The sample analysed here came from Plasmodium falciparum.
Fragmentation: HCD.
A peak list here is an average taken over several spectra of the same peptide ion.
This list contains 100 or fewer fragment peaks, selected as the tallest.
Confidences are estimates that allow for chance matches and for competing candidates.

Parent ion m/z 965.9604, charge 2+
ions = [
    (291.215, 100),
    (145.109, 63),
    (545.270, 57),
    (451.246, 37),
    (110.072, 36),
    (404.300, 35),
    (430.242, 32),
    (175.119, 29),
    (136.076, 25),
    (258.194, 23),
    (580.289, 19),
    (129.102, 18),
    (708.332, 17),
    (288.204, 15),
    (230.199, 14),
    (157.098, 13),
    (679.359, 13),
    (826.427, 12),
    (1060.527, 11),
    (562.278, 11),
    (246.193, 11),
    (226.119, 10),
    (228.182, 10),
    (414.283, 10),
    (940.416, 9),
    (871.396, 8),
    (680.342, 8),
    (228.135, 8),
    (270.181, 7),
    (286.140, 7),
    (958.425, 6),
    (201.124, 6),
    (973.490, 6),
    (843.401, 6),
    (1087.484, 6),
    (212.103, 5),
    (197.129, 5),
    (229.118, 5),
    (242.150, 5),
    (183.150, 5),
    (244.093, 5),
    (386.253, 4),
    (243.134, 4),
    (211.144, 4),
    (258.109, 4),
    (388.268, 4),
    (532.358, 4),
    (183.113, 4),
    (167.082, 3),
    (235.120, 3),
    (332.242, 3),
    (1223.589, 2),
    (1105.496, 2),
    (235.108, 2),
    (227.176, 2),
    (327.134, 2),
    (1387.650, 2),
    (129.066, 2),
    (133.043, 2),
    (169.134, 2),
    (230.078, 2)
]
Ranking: {"[iTRAQ4plex]-IGDDYYSFFVEC[Carbamidomethyl]K[iTRAQ4plex]": 0.99}
Modified residues: an iTRAQ 4-plex tag on the N-terminus, carbamidomethylation on C12 and an iTRAQ 4-plex tag on K13
Molecular formula: C84[13C]6H127N17[15N]2O26S
Monoisotopic mass: 1929.9062 Da
Stretches of unproven order: G2-D3
Peak identities:
133.043 → imm C(cam)
136.076 → imm Y
145.109 → cleaved tag
201.124 → VE-CO internal
229.118 → VE internal
230.199 → a1
235.108 → SF internal
258.194 → b1
291.215 → y1
327.134 → YY internal
430.242 → b3
451.246 → y2
545.270 → b4
562.278 → y3-H2O
580.289 → y3
679.359 → y4
680.342 → a5
708.332 → b5
826.427 → y5
843.401 → a6
871.396 → b6
940.416 → b7-H2O
958.425 → b7
973.490 → y6
1060.527 → y7
1087.484 → b8-H2O
1105.496 → b8
1223.589 → y8